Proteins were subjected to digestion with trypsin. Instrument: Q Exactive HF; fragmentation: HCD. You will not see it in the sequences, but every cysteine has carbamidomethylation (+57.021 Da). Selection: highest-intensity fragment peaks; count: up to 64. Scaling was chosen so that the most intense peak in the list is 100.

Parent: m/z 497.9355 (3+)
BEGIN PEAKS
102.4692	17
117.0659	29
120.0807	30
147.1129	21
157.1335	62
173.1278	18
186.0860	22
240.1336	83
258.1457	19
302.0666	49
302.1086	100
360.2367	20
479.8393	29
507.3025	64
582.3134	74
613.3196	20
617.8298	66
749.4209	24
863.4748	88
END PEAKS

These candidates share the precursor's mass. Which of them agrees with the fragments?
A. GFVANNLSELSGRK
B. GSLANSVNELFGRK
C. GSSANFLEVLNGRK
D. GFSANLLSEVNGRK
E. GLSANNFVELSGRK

Result: B, GSLANSVNELFGRK. For the b and y ions, the match counts are 2 for A, 8 for B, 2 for C, 2 for D and 5 for E.

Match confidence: 0.99
Ions assigned:
* 117.0659 = a2
* 120.0807 = imm. F
* 147.1129 = y1
* 186.0860 = int AN
* 240.1336 = b3-H2O
* 258.1457 = b3
* 360.2367 = y3
* 507.3025 = y4
* 582.3134 = y10 2+
* 617.8298 = y11 2+
* 749.4209 = y6
* 863.4748 = y7